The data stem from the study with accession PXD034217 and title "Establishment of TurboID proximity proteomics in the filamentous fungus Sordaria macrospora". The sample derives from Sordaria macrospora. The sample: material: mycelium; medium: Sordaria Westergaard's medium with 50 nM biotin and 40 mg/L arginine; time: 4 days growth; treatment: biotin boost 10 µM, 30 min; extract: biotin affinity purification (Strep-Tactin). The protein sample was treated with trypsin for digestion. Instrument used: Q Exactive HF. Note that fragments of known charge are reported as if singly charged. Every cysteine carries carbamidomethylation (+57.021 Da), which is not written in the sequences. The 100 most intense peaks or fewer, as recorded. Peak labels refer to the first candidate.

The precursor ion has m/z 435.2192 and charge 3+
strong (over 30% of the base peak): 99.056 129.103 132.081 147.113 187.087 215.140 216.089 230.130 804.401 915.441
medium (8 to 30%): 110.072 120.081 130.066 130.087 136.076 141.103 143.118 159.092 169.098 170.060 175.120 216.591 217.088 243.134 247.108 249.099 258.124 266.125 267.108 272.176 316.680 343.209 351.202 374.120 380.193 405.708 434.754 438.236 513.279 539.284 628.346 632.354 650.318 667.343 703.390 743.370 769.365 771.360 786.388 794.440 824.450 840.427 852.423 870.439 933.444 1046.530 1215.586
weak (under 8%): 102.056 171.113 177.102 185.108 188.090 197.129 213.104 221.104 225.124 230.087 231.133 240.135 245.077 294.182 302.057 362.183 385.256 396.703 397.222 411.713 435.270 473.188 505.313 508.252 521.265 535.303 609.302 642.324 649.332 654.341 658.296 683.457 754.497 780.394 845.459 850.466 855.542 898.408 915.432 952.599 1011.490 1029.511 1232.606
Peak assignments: 147.113: y1 +K | 294.182: y2 +F | 351.202: y3 +G | 438.236: y4 +S | 539.284: y5 +T | 667.343: y6 +Q | 804.401: y7 +H | 933.444: y8 +E | 1046.530: y9 +L | 1232.606: y10 +W | 258.124: b2 +AW | 129.103: y1-H2O | 130.087: y1-NH3 | 649.332: y6-H2O | 650.318: y6-NH3 | 786.388: y7-H2O | 915.432: y8-H2O | 1029.511: y9-NH3 | 1215.586: y10-NH3 | 230.130: a2 | 343.209: a3 | 362.183: internal LEH-H2O | 380.193: internal LEH | 508.252: internal LEHQ | 102.056: Imm-E | 110.072: Imm-H | 120.081: Imm-F | 159.092: Imm-W | 231.133: a2 isotope
Candidate: AWLEHQTSGFK
How sure: 99%
Competing matches: none
PTMs: none
Calculated mass: 1302.6357 Da
Precursor error: +0.1 ppm
Matched intensity: 40%
Cleavages seen: 10 of 10
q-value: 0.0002
Protein match: Alpha-1,4 glucan phosphorylase (SMACR_09126, A0A8S8ZGG3)
Location: 65-75
Species: Sordaria macrospora
Measured neutral mass: 1302.636 Da